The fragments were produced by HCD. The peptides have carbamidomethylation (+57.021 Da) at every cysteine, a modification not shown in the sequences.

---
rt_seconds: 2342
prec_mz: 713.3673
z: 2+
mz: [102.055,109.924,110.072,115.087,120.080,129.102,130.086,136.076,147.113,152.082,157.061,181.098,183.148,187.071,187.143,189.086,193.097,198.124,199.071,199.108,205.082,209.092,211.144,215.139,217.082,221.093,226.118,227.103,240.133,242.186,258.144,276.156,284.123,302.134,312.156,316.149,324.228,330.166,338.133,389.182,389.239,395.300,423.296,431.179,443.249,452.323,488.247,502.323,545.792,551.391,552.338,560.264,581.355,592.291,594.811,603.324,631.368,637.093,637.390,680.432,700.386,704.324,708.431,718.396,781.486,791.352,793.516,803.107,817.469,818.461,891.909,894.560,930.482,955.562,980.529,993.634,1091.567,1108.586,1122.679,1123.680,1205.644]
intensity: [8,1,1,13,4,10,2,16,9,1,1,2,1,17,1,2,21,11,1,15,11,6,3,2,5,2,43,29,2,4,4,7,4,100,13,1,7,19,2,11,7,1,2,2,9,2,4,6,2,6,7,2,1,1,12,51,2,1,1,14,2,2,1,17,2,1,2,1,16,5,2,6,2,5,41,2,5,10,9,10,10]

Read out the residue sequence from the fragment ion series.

Neutral mass 1424.720 Da (precursor m/z 713.3673, 2+).

For the y series, read from the C-terminus and start from water plus a proton (19.018):
y1 147.113: +128.095 = K
y2 276.156: +129.043 = E
y3 389.239: +113.083 = L/I
y4 502.323: +113.084 = L/I
y5 631.368: +129.045 = E
y6 718.396: +87.028 = S
y7 817.469: +99.073 = V
y8 980.529: +163.060 = Y
y9 1108.586: +128.057 = Q
y10 1205.644: +97.058 = P
From the end of the y ladder to the whole peptide (MH+): 220.08 = possibly G + Y

Putting the steps together: [220.08 Da]PQYVSELLEK. This is not a full sequence. Leu and Ile weigh the same, so both are written L.

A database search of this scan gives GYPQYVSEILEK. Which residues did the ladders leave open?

GY accounts for the 220.08 gap (calc. 220.085).
Its calculated mass is 1424.719 Da, and the precursor gives 1424.720.

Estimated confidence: 99%
Peak assignments: 102.055 [E immonium] | 129.102 [y1-H2O+] | 130.086 [y1-NH3+] | 136.076 [Y immonium] | 147.113 [y1+] | 193.097 [a2+] | 221.093 [b2+] | 258.144 [y2-H2O+] | 276.156 [y2+] | 312.156 [int SEI-H2O] | 316.149 [int VSE] | 330.166 [int SEI] | 389.182 [int YPQ] | 389.239 [y3+] | 443.249 [int SEIL] | 488.247 [int PQYV] | 502.323 [y4+] | 545.792 [y9-H2O++] | 594.811 [y10-NH3++] | 603.324 [y10++] | 631.368 [y5+] | 700.386 [y6-H2O+] | 704.324 [int PQYVSE] | 718.396 [y6+] | 817.469 [y7+] | 980.529 [y8+] | 1091.567 [y9-NH3+] | 1108.586 [y9+] | 1205.644 [y10+]